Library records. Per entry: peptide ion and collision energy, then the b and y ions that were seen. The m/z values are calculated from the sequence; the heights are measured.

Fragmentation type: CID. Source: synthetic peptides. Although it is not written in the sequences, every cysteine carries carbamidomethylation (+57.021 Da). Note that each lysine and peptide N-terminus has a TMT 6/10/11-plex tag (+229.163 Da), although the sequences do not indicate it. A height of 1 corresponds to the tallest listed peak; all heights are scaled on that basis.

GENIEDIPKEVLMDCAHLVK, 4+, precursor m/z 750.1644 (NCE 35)
357.865[0.01] y7(3+)
363.247[0.11] y4(2+)
376.276[0.37] y1
398.766[0.02] y5(2+)
401.546[0.02] y8(3+)
416.234[0.04] b2
472.263[0.04] y10(3+)
475.344[0.67] y2
478.781[0.14] y6(2+)
515.277[0.02] y11(3+)
530.277[0.06] b3
536.295[0.05] y7(2+)
588.428[0.46] y3
601.815[0.03] y8(2+)
634.363[0.07] y12(3+)
643.361[0.11] b4
658.357[0.07] y9(2+)
666.714[0.23] y13(3+)
704.409[1.00] y14(3+)
707.891[0.13] y10(2+)
725.487[0.38] y4
727.916[0.24] b9(2+)
742.751[0.02] y15(3+)
772.404[0.10] b5
785.765[0.02] y16(3+)
792.438[0.15] b10(2+)
796.524[0.10] y5
804.076[0.50] b17(3+)
823.460[0.09] y17(3+)
841.972[0.56] b11(2+)
861.474[0.06] y18(3+)
874.794[0.16] b19(3+)
887.431[0.67] b6
898.514[0.21] b12(2+)
904.489[0.02] y19(3+)
951.041[0.03] y12(2+)
956.555[0.04] y6
964.034[0.05] b13(2+)
999.568[0.14] y13(2+)
1000.515[0.23] b7
1021.548[0.46] b14(2+)
1056.110[0.08] y14(2+)
1071.582[0.05] y7
1101.563[0.18] b15(2+)
1113.623[0.02] y15(2+)
1137.082[0.50] b16(2+)
1202.622[0.02] y8
1205.611[0.02] b17(2+)
1234.687[0.02] y17(2+)
1315.706[0.02] y9

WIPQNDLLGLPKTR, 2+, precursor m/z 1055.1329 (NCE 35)
416.250[0.21] b1
529.334[0.31] b2
563.879[0.01] y8(2+)
730.477[0.21] y4
754.445[0.02] b4
790.970[0.11] y12(2+)
843.561[0.04] y5
847.512[0.11] y13(2+)
868.488[0.01] b5
900.583[0.09] y6
917.553[0.02] b12(2+)
968.077[0.04] b13(2+)
983.515[0.23] b6
1013.667[0.07] y7
1096.599[0.04] b7
1126.751[0.26] y8
1209.683[0.06] b8
1241.778[0.03] y9
1266.704[0.03] b9
1355.821[0.04] y10
1379.788[0.14] b10
1483.879[0.02] y11
1580.932[1.00] y12
1694.016[0.10] y13
1935.147[0.02] b13

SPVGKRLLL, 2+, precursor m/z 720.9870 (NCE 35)
317.202[0.42] b1
464.305[0.03] b5(2+)
464.829[0.07] y6(2+)
513.323[0.12] b3
514.371[0.10] y4
542.356[0.64] b6(2+)
562.889[0.73] y8(2+)
570.345[0.04] b4
598.898[0.31] b7(2+)
655.440[0.72] b8(2+)
871.629[0.04] y5
927.603[0.06] b5
928.651[0.18] y6
1027.719[0.04] y7
1124.772[1.00] y8

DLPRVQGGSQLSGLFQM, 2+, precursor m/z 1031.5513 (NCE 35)
345.197[0.14] b1
425.185[0.01] y3
458.281[0.06] b2
570.322[0.02] b9(2+)
634.351[0.06] b10(2+)
682.323[0.03] y6
690.893[0.07] b11(2+)
711.435[0.03] b4
734.409[0.09] b12(2+)
754.388[0.08] y14(2+)
762.920[0.37] b13(2+)
795.407[0.01] y7
802.914[0.01] y15(2+)
810.503[0.07] b5
819.462[0.51] b14(2+)
859.456[0.01] y16(2+)
892.996[0.48] b15(2+)
923.466[0.02] y8
938.562[0.09] b6
957.026[1.00] b16(2+)
995.584[0.04] b7
1010.498[0.07] y9
1052.605[0.02] b8
1124.541[0.01] y11
1139.637[0.03] b9
1252.599[0.02] y12
1267.696[0.08] b10
1380.780[0.13] b11
1467.812[0.07] b12
1507.769[0.01] y14
1524.833[0.03] b13
1604.821[0.10] y15
1637.917[0.08] b14
1717.905[0.18] y16
1784.986[0.05] b15

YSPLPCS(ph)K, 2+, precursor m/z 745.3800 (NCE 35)
376.276[1.00] y1
393.234[0.08] b1
480.266[0.17] b2
505.751[0.02] y6(2+)
543.274[0.02] y2
549.267[0.06] y7(2+)
577.318[0.01] b3
690.402[0.22] b4
703.305[0.08] y3
800.357[0.11] y4
913.442[0.04] y5
947.486[0.01] b6
1010.494[0.06] y6
1097.526[0.02] y7
1114.484[0.01] b7

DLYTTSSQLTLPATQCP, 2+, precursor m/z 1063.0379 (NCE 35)
345.197[0.02] b1
505.208[0.02] y4
576.245[0.01] y5
621.345[0.02] b3
673.297[0.87] y6
722.392[0.01] b4
786.381[0.15] y7
823.440[0.02] b5
887.429[0.08] y8
910.472[0.02] b6
997.504[0.08] b7
1000.513[0.07] y9
1125.562[0.09] b8
1215.604[0.02] y11
1238.647[0.13] b9
1302.636[0.01] y12
1339.694[0.16] b10
1452.778[1.00] b11
1504.731[0.02] y14
1620.868[0.03] b13
1721.916[0.01] b14
1849.974[0.04] b15

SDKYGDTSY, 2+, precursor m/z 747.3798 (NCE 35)
317.202[0.01] b1
432.229[0.19] b2
476.779[0.03] b4(2+)
505.290[0.03] b5(2+)
562.803[1.00] b6(2+)
613.327[0.13] b7(2+)
656.843[0.18] b8(2+)
789.487[0.01] b3
1062.531[0.16] y7
1177.557[0.02] y8

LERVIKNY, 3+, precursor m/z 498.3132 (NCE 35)
182.081[0.10] y1
296.124[0.10] y2
314.703[0.80] b3(2+)
343.254[0.30] b1
364.237[0.15] b4(2+)
420.779[0.20] b5(2+)
472.297[1.00] b2
511.321[0.65] y6(2+)
575.843[0.25] y7(2+)
599.408[0.10] b6(2+)
628.398[0.05] b3
653.382[0.70] y3
656.429[0.20] b7(2+)
766.466[0.25] y4
840.550[0.10] b5
865.534[0.20] y5

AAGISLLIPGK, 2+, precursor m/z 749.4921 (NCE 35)
301.207[0.04] b1
372.244[0.05] b2
376.276[0.11] y1
429.266[0.09] b3
433.297[0.03] y2
530.350[1.00] y3
542.350[0.14] b4
629.382[0.13] b5
643.434[0.20] y4
742.466[0.01] b6
756.518[0.04] y5
855.550[0.49] b7
869.602[0.05] y6
956.634[0.13] y7
968.634[0.57] b8
1069.718[0.01] y8
1126.740[0.04] y9
1197.777[0.03] y10

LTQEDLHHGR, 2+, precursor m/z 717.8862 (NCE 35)
343.254[0.11] b1
369.199[0.08] y3
444.302[0.04] b2
506.258[0.08] y4
533.790[0.04] b7(2+)
546.763[0.02] y9(2+)
572.361[0.06] b3
602.320[0.10] b8(2+)
619.342[1.00] y5
630.830[0.07] b9(2+)
701.403[0.19] b4
734.369[0.11] y6
816.430[0.96] b5
863.412[0.05] y7
929.514[0.11] b6
991.470[0.06] y8
1066.573[0.16] b7
1092.518[0.20] y9
1203.632[0.02] b8
1260.653[0.06] b9

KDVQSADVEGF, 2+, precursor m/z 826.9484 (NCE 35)
352.150[0.15] y3
451.219[0.03] y4
508.811[0.03] b5(2+)
544.329[0.11] b6(2+)
566.246[0.03] y5
587.428[0.04] b1
601.843[0.58] b7(2+)
637.283[0.04] y6
651.377[0.58] b8(2+)
702.455[0.30] b2
715.898[1.00] b9(2+)
744.409[0.25] b10(2+)
801.523[0.04] b3
929.582[0.09] b4
951.442[0.03] y9
1016.614[0.02] b5
1087.651[0.04] b6
1202.678[0.07] b7
1301.747[0.04] b8

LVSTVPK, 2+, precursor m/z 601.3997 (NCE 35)
343.254[0.29] b1
376.276[0.11] y1
442.323[0.25] b2
473.328[1.00] y2
529.355[0.13] b3
572.397[0.13] y3
630.402[0.21] b4
673.445[0.08] y4
729.471[0.38] b5
760.477[0.35] y5
826.524[0.01] b6
859.545[0.30] y6